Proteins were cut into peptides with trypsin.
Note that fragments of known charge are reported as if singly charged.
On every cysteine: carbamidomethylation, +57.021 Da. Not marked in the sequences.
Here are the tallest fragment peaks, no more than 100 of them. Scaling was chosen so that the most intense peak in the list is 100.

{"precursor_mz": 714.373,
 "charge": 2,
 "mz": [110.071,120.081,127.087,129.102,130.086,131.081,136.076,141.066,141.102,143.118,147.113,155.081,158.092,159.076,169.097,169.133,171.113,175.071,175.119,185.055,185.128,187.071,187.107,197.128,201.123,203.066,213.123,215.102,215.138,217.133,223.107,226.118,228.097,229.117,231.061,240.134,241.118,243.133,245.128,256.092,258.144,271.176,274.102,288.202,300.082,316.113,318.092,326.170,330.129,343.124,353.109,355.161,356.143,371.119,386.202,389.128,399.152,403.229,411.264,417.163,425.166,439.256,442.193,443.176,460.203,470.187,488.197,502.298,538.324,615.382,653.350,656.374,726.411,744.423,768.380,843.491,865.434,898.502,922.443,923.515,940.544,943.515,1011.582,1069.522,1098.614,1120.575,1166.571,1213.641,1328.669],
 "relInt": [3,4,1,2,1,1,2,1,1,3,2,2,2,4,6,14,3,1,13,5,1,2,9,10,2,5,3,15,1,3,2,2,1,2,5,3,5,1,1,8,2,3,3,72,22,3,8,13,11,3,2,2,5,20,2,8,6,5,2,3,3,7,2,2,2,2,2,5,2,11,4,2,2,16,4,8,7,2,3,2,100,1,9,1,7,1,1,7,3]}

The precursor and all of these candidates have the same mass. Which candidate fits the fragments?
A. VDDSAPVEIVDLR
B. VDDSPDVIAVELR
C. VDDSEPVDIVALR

The answer is A. Matched fragment ions of the b and y series: 16 for A, 9 for B and 10 for C.

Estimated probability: 99%
Annotation:
internal-SA-CO 131.081
internal-SA-H2O 141.066
internal-AP-CO 141.102
y1-NH3 158.092
internal-SA 159.076
internal-AP 169.097
internal-PV-CO 169.133
internal-DS-CO 175.071
y1 175.119
internal-DS-H2O 185.055
a2 187.107
internal-PV 197.128
internal-VE-CO 201.123
internal-DS 203.066
b2 215.102
internal-EI-CO 215.138
internal-VE 229.117
internal-DD 231.061
internal-EI 243.133
internal-DSA-H2O 256.092
y2-NH3 271.176
internal-DSA 274.102
y2 288.202
internal-DDS-H2O 300.082
internal-DDS 318.092
internal-PVE 326.170
b3 330.129
y3-NH3 386.202
internal-DDSA 389.128
b4-H2O 399.152
y3 403.229
b4 417.163
internal-PVEI 439.256
a5 460.203
b5-H2O 470.187
b5 488.197
y4 502.298
internal-PVEIV 538.324
y5 615.382
internal-PVEIVD 653.350
y6-H2O 726.411
y6 744.423
y7 843.491
y8-NH3 923.515
y8 940.544
y9 1011.582
y10 1098.614
y11 1213.641
y12 1328.669